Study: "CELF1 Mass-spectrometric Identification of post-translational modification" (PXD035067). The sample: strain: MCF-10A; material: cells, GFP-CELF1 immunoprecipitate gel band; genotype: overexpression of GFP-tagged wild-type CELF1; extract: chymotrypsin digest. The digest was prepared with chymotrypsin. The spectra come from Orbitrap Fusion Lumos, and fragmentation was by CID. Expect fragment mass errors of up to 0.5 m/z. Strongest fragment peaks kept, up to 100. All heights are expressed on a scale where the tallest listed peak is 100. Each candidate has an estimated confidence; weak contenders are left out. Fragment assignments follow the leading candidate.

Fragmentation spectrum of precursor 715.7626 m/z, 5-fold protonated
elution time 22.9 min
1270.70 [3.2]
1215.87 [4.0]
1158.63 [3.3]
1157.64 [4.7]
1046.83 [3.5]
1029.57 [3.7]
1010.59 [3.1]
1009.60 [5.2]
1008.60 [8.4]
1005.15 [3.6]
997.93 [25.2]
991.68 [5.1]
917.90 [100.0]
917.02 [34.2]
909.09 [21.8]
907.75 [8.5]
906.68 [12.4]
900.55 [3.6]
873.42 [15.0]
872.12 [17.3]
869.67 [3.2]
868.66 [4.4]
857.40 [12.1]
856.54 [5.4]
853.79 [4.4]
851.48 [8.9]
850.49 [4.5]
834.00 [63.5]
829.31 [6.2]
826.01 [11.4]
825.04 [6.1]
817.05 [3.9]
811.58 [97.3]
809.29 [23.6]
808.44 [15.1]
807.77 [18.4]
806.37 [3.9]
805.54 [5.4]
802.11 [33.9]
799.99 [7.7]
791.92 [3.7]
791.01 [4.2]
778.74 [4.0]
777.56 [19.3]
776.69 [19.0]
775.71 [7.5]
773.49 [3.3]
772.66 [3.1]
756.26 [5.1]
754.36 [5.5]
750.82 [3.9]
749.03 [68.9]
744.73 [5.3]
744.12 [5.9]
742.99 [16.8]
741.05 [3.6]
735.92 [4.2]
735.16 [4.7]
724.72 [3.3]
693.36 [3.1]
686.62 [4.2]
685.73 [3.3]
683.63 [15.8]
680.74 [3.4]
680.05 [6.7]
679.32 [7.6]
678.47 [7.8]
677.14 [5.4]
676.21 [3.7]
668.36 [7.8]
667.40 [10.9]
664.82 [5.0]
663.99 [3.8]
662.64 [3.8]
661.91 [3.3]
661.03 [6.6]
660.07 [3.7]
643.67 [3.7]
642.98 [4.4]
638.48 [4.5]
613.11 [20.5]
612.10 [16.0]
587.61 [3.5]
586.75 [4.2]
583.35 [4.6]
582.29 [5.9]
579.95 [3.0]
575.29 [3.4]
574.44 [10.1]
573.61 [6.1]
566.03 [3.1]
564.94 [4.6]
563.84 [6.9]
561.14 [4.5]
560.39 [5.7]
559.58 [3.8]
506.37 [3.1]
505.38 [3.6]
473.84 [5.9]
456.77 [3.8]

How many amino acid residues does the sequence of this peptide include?
31 amino acid residues.

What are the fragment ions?
y6 807.77, y7 906.68, y16++ 917.02, y16+++ 612.10, b6 683.63, b9 1008.60, b15++ 872.12, y7 M+1 907.75, b9 M+1 1009.60

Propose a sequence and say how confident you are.
1. NMKVLPGMHHPIQMKPADSEKNNAVEDRKLF: 99%

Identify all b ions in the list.
b6, b9 and b15.

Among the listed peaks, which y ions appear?
y6, y7 and y16.